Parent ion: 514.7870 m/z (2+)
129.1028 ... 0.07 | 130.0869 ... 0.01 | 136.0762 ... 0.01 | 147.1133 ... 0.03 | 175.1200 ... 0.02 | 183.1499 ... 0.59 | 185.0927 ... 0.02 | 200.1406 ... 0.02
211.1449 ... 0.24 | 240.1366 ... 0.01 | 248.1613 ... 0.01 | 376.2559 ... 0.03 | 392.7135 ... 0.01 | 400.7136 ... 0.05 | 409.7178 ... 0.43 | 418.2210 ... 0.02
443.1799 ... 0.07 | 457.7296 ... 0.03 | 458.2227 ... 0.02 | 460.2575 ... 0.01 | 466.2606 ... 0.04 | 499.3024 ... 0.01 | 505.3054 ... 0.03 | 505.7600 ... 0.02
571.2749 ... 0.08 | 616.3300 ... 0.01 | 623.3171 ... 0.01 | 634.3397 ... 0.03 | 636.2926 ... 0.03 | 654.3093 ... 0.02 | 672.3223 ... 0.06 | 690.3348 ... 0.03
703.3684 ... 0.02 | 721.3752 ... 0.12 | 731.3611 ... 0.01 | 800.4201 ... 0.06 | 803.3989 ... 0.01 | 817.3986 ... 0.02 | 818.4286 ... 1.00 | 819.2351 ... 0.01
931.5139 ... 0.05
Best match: PLPSEEKTK (confidence 0.99)
Modifications: none
Formula: C45H77N11O16
Calculated mass: 1027.5550 Da
Explained intensity: 91%
Cleavages seen: 8 of 8
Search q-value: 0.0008
Neutral mass: 1027.559 Da
Order taken from the database: none
Fragment ions: 129.1028 y1-H2O+, 130.0869 y1-NH3+, 147.1133 y1+, 183.1499 a2+, 185.0927 int(PS), 211.1449 b2+, 248.1613 y2+, 376.2559 y3+, 400.7136 y7-H2O++, 409.7178 y7++, 443.1799 int(PSEE), 466.2606 y8++, 505.3054 y4+, 571.2749 int(PSEEK), 616.3300 y5-H2O+, 634.3397 y5+, 672.3223 int(PSEEKT), 703.3684 y6-H2O+, 721.3752 y6+, 800.4201 y7-H2O+, 818.4286 y7+, 931.5139 y8+

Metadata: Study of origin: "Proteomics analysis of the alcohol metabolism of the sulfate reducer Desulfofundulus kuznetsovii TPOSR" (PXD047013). Source species: Desulfofundulus sp. TPOSR. Conditions of this sample: strain: TPOSR (DSM 110707); genome: GCF_011393055.1; material: cells; treatment: lactate (20 mM) as electron donor; time: mid-exponential phase. Digestion was done with trypsin. Recorded with HCD fragmentation (instrument: Orbitrap Exploris 480).